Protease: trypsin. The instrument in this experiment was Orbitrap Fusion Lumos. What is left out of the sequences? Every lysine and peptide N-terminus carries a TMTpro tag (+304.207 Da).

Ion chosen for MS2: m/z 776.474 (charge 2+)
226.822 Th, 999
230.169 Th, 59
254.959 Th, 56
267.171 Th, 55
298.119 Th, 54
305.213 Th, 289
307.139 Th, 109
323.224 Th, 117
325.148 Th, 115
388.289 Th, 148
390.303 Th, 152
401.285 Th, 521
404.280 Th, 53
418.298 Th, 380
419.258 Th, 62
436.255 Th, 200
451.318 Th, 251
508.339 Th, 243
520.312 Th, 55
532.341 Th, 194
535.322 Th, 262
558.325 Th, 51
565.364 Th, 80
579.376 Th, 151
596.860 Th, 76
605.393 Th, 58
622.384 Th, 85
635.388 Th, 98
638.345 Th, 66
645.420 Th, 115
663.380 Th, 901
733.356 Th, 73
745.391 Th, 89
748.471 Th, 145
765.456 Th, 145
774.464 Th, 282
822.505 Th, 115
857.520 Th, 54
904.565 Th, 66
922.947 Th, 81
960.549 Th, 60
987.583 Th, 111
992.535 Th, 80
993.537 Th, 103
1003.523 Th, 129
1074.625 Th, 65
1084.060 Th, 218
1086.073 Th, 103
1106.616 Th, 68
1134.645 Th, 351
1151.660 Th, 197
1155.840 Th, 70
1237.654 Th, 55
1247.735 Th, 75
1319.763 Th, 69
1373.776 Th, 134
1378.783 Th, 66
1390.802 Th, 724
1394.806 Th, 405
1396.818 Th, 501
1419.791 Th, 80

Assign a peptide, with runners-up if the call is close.
LFGVTTLDIIR
Confidence in the match: probable, 95%

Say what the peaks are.
y3 +IIR at 401.285 | y9 at 987.583 | y10 +F at 1134.645 | b1 +L at 418.298 | b2 +F at 565.364 | b3 +G at 622.384 | b5 +VT at 822.505 | b8 +TLD at 1151.660 | a1 at 390.303 | intact tag at 305.213

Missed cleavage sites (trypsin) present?
The peptide contains none.

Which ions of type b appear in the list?
b1, b2, b3, b5 and b8.

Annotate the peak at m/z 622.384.
For m/z 622.384, the assignment is b3: the first 3 residues (LFG), charge 1+.

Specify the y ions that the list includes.
y3, y9 and y10.